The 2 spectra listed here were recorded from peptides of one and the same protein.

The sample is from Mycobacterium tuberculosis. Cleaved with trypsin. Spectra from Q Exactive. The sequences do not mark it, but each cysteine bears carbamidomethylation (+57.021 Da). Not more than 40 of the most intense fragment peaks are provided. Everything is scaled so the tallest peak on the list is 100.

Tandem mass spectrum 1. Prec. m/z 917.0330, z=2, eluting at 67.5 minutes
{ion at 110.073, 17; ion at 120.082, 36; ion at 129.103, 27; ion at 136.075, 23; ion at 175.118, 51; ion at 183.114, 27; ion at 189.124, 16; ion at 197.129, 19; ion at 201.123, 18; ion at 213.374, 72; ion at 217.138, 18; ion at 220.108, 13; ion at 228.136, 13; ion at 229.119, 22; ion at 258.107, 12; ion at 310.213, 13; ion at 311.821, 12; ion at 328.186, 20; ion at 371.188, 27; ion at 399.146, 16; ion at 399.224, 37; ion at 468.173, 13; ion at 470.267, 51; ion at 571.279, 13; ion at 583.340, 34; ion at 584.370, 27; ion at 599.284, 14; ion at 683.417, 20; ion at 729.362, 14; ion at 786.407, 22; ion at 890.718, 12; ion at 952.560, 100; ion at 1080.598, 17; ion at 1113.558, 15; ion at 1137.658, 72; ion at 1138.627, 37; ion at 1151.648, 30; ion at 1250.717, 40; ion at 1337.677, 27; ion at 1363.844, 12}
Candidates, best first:
1. DLVAALIGQPATPQALVR [0.99]
Annotated peaks: [(175.118, "y1"), (201.123, "a2"), (229.119, "b2"), (328.186, "b3"), (399.224, "b4"), (470.267, "b5"), (583.340, "b6"), (683.417, "y6"), (952.560, "y9"), (1080.598, "y10"), (1137.658, "y11"), (1250.717, "y12")]

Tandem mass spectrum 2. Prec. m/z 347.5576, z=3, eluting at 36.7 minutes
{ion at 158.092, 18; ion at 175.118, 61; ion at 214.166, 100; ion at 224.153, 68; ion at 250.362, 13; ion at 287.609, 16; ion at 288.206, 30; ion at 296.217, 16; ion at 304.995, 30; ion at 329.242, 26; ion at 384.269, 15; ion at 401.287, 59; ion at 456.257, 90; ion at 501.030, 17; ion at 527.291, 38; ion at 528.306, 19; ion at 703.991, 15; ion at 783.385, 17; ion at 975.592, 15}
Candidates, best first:
1. LRADAILLR [0.99]
Annotated peaks: [(158.092, "y1-NH3"), (175.118, "y1"), (288.206, "y2"), (401.287, "y3"), (456.257, "b4"), (527.291, "b5")]

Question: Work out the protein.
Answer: Putative NAD(P)H nitroreductase acg (acg, P9WIZ9).

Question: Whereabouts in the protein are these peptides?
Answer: LRADAILLR (112-120), DLVAALIGQPATPQALVR (283-300).

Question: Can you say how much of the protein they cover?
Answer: Coverage = 27/331 residues = 8%.